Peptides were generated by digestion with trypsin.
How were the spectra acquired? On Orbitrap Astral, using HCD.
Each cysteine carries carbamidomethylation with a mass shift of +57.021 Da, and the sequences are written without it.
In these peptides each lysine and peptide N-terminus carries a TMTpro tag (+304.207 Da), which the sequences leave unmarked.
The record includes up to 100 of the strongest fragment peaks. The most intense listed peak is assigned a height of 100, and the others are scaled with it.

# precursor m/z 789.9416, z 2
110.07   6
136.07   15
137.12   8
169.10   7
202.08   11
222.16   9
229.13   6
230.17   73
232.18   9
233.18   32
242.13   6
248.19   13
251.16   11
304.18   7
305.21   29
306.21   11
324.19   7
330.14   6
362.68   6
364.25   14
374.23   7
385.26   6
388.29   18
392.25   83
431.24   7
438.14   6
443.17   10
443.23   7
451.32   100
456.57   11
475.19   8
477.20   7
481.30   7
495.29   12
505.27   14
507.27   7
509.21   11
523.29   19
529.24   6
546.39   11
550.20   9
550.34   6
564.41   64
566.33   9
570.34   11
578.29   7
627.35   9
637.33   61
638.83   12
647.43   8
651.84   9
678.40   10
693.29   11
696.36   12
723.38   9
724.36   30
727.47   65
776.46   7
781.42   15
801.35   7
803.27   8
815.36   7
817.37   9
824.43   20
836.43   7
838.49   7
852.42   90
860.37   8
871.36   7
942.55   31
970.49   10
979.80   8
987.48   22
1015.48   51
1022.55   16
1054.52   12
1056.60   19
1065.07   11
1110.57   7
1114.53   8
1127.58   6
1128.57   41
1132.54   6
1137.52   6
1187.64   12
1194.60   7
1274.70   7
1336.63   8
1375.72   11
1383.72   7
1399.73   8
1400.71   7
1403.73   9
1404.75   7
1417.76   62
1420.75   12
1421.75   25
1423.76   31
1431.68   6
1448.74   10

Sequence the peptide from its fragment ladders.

The precursor at m/z 789.9416, charge 2+, has a neutral mass of 1577.869 Da.

y series, read from the C-terminus, starting from water plus a proton (19.018):
y1 451.32: +432.30 = K(+304.21)
y2 564.41: +113.09 = L/I
y3 727.47: +163.06 = Y
y5 942.55: +215.08 = a gap consistent with N + T, or Q + S
y6 1056.60: +114.05 = N
y7 1187.64: +131.04 = M
MH+ - last y ion: 391.24 = S with the terminal +304.21

b ladder, starting at 1.007 for a proton, read from the N-terminus:
b1 392.25: +391.24 = S with the terminal +304.21
b2 523.29: +131.04 = M
b3 637.33: +114.04 = N
b4 724.36: +87.03 = S
b5 852.42: +128.06 = Q
b6 1015.48: +163.06 = Y
b7 1128.57: +113.09 = L/I
Interval from the last b ion to the full peptide (MH+ less H2O): 432.30 = K(+304.21)

Match = SMNSQYLK, mass (calc.) = 1577.873 Da. The steps do not tell L from I, so the letters chosen there are not shown by the ladders.

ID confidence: near certain, 99%
Assignments: 451.32 -> y(1) | 564.41 -> y(2) | 727.47 -> y(3) | 942.55 -> y(5) | 1056.60 -> y(6) | 1187.64 -> y(7) | 392.25 -> b(1) | 523.29 -> b(2) | 637.33 -> b(3) | 724.36 -> b(4) | 852.42 -> b(5) | 1015.48 -> b(6) | 1128.57 -> b(7) | 546.39 -> y(2)-H2O | 838.49 -> y(4)-NH3 | 505.27 -> b(2)-H2O | 1110.57 -> b(7)-H2O | 364.25 -> a(1) | 495.29 -> a(2) | 987.48 -> a(6) | 202.08 -> NS internal | 330.14 -> NSQ internal | 136.07 -> Y immonium | 305.21 -> cleaved tag